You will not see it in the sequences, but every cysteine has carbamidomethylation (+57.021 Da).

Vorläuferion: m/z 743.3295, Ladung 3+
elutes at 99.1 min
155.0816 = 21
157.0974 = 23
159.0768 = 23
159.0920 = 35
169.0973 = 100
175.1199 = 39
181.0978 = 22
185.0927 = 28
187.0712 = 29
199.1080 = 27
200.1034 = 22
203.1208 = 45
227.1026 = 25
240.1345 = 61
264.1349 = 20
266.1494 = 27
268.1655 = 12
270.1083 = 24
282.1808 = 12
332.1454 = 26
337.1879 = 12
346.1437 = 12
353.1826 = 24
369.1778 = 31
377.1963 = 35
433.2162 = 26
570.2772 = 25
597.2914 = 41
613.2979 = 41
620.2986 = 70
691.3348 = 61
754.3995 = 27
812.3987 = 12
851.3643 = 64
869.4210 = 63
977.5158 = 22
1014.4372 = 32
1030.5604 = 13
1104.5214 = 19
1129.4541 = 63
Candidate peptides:
1. MVDPGLAQGMVDYCAGWAMR | firm, 99%
Mods: only the fixed ones
Calculated monoisotopic mass: 2226.9683 Da
Matched intensity: 52%
Bond coverage: 11 of 19
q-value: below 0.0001
Stretches of unproven order: M1-D3, P4-L6, A7-Q8, M10-V11, G16-W17, A18-M19
Matched peaks: 155.0816 (internal-PG); 159.0920 (imm. W); 175.1199 (y1); 200.1034 (internal-AQ); 203.1208 (a2); 268.1655 (internal-PGL); 270.1083 (internal-DPG); 346.1437 (b3); 369.1778 (internal-VDPG); 377.1963 (y3); 613.2979 (b6); 620.2986 (y5); 691.3348 (y6); 812.3987 (b8); 851.3643 (y7); 869.4210 (b9); 1014.4372 (y8); 1129.4541 (y9)

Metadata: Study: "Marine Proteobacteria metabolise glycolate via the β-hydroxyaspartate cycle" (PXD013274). Sample from Paracoccus denitrificans PD1222. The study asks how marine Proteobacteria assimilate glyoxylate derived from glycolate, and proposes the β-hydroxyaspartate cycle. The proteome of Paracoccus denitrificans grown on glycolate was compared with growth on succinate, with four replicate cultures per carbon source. Protease: trypsin. Data acquired on Q Exactive.